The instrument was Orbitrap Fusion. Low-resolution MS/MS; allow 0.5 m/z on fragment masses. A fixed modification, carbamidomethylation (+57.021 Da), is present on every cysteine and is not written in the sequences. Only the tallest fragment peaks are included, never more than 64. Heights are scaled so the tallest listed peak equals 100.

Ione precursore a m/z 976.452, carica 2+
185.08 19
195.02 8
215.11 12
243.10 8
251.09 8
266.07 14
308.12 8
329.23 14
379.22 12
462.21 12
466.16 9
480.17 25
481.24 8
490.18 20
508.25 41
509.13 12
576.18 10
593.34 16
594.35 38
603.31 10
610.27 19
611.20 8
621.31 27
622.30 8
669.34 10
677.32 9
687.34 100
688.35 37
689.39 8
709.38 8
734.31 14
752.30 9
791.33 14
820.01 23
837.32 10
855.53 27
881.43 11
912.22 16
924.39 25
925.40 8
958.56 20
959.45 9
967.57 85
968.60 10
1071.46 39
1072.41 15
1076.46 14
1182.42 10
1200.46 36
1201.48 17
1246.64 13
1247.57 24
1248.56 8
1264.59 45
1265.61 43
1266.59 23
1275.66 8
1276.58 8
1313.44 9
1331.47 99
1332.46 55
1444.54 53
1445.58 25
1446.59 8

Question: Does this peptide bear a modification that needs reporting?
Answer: Yes. Present: a heavy SILAC label on R17.

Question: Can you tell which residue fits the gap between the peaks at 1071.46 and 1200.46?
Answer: The spacing of 129.00 matches glutamate (E), whose residue mass is 129.04.

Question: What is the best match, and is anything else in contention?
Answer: EIAGHIMEFSQDQHGSR[Label:13C(6)15N(4)], confident, 99%

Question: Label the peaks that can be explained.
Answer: y1 = 185.08; a2 = 215.11; b2 = 243.10; y3 = 329.23; y4 = 466.16; a5 = 480.17; b5-H2O = 490.18; b5 = 508.25; b5 isotope = 509.13; y5-H2O = 576.18; a6 = 593.34; y5 = 594.35; b6-H2O = 603.31; b6 = 621.31; b6 isotope = 622.30; y6 = 709.38; b7-H2O = 734.31; b7 = 752.30; y13(2+) = 791.33; y14(2+) = 820.01; y7 = 837.32; y15(2+) = 855.53; b8 = 881.43; y8 = 924.39; y8 isotope = 925.40; precursor-H2O(2+) = 967.57; y9 = 1071.46; y9 isotope = 1072.41; y10 = 1200.46; y10 isotope = 1201.48; y11 = 1331.47; y11 isotope = 1332.46; y12 = 1444.54; y12 isotope = 1445.58

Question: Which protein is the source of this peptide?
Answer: Pumilio homolog 1 (PUM1, Q14671), residues 848 to 864.